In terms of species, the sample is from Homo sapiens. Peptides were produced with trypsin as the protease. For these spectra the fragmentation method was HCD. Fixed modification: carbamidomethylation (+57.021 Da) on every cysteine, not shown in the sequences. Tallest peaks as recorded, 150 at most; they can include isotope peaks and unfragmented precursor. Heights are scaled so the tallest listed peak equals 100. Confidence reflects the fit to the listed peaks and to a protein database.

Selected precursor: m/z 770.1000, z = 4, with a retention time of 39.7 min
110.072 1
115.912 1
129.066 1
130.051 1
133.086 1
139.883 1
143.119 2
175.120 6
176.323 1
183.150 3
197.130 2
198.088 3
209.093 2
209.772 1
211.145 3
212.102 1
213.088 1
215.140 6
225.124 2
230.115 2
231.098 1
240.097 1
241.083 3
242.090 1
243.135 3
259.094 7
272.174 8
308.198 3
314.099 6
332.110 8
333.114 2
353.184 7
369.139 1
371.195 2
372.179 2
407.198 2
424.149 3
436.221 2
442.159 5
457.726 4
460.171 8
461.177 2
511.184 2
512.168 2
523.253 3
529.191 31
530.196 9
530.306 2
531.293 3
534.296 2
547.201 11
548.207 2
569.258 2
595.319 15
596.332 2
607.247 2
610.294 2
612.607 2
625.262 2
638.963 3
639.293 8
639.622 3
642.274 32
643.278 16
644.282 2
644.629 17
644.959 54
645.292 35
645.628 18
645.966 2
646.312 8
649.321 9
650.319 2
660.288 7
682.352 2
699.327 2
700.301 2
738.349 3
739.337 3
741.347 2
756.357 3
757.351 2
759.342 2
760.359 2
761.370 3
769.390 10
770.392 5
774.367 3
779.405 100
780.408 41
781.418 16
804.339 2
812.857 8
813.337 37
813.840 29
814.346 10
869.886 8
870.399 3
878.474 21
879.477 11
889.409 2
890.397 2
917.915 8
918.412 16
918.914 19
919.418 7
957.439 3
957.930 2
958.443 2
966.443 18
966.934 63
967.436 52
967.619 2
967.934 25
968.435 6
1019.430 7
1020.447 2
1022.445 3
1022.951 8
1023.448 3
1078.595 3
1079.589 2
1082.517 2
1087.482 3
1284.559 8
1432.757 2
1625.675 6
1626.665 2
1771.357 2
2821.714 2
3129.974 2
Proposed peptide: ELQTSSAGLEEPPLPEDHQEEDDNLQ(+0.98)R (low, 50%); else ELQTSSAGLEEPPLPEDHQEEDDN(+0.98)LQR (low, 40%); else ELQTSSAGLEEPPLPEDHQ(+0.98)EEDDNLQR (very low, 10%)
The site of the modification is ambiguous.
Source protein: Evolutionarily conserved signaling intermediate in Toll pathway, mitochondrial (ECSIT, Q9BQ95); Organism: Homo sapiens; Measured neutral mass: 3076.371 Da
Peak labels, taking the likeliest candidate: y1 = 175.120; y4 = 531.293; y7 = 890.397; y8 = 1019.430; y10 = 1284.559; y11(2+) = 700.301; y13 = 1625.675; y13(2+) = 813.337; y14(2+) = 869.886; y15(2+) = 918.412; y15(3+) = 612.607; y16(2+) = 966.934; y16(3+) = 644.959; b2 = 243.135; b3 = 371.195; b6 = 646.312; b8 = 774.367; y6-H2O(2+) = 372.179; y13-H2O(2+) = 804.339; y17-H2O(2+) = 1022.445; y17-NH3(2+) = 1022.951; y18-NH3(2+) = 1087.482; b2-H2O = 225.124; b3-H2O = 353.184; b7-H2O = 699.327; b8-H2O = 756.357; b8-NH3 = 757.351; b18-NH3(2+) = 957.439; a2 = 215.140; int. PPL = 308.198; int. PPLPE = 534.296; int. PEDHQ = 607.247; int. PPLPED = 649.321; imm H = 110.072; y16(3+) isotope = 645.292; y16(3+) 2nd isotope = 645.628; y16(3+) 3rd isotope = 645.966; int. PPLPED isotope = 650.319; y13(2+) isotope = 813.840; y13(2+) 2nd isotope = 814.346; y15(2+) isotope = 918.914; y15(2+) 2nd isotope = 919.418; y16(2+) isotope = 967.436; y16(2+) 2nd isotope = 967.934; y16(2+) 3rd isotope = 968.435; y17-NH3(2+) isotope = 1023.448; y13 isotope = 1626.665